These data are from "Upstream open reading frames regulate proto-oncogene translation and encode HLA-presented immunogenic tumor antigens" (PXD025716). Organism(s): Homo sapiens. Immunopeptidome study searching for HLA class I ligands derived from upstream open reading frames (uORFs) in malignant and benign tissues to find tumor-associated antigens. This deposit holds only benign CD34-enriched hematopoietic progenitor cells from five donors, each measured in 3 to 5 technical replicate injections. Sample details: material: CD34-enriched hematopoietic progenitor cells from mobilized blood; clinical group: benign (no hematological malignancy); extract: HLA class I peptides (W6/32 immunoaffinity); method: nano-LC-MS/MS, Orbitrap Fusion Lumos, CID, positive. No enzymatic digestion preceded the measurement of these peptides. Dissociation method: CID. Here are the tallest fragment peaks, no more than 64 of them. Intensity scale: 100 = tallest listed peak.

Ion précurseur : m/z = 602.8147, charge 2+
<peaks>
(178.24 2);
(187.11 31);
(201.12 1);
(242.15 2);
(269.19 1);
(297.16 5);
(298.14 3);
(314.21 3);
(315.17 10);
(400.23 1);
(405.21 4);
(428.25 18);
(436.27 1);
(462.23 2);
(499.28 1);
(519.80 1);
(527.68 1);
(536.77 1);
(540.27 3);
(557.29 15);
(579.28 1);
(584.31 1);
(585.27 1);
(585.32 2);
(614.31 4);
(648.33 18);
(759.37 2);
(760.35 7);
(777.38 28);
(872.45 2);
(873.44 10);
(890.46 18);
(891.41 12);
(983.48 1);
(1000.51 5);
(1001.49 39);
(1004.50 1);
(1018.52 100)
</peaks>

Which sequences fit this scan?
  SLLNEGYLQPA - very high

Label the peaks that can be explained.
187.11 [y(2)]; 201.12 [b(2)]; 242.15 [int. LQ]; 297.16 [y(3)-H2O]; 298.14 [y(3)-NH3]; 314.21 [b(3)]; 315.17 [y(3)]; 405.21 [int. YLQ]; 428.25 [b(4)]; 462.23 [int. GYLQ]; 540.27 [b(5)-NH3]; 557.29 [b(5)]; 614.31 [b(6)]; 648.33 [y(6)]; 759.37 [b(7)-H2O]; 760.35 [b(7)-NH3]; 777.38 [b(7)]; 872.45 [b(8)-H2O]; 873.44 [b(8)-NH3]; 890.46 [b(8)]; 1000.51 [b(9)-H2O]; 1001.49 [b(9)-NH3]; 1004.50 [y(9)]; 1018.52 [b(9)]

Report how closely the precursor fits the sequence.
Calc. m/z 602.8141, error +1.1 ppm.

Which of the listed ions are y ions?
y2, y3, y6 and y9.

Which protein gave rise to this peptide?
Pleckstrin (PLEK, P08567), residues 183 to 193.